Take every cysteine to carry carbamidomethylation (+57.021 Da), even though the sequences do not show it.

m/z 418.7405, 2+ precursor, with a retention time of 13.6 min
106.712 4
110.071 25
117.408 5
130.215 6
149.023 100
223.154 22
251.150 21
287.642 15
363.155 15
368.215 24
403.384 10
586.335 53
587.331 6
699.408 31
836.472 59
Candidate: HLEKPGR
P(correct): 50%
Close rivals: none of these 50%
Measured neutral mass: 835.466 Da
Interpreted peaks: y(5) = 586.335, y(6) = 699.408, b(2) = 251.150, b(5)-H2O = 587.331, a(2) = 223.154, p = 836.472, imm(H) = 110.071

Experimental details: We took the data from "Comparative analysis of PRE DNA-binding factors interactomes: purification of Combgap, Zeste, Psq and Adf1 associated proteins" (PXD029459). Species sampled: Drosophila melanogaster. Conditions of this sample: strain: S2 cells; material: nuclear extract; extract: immunoprecipitation eluate. The digest was prepared with trypsin. Measured on Orbitrap Fusion Lumos.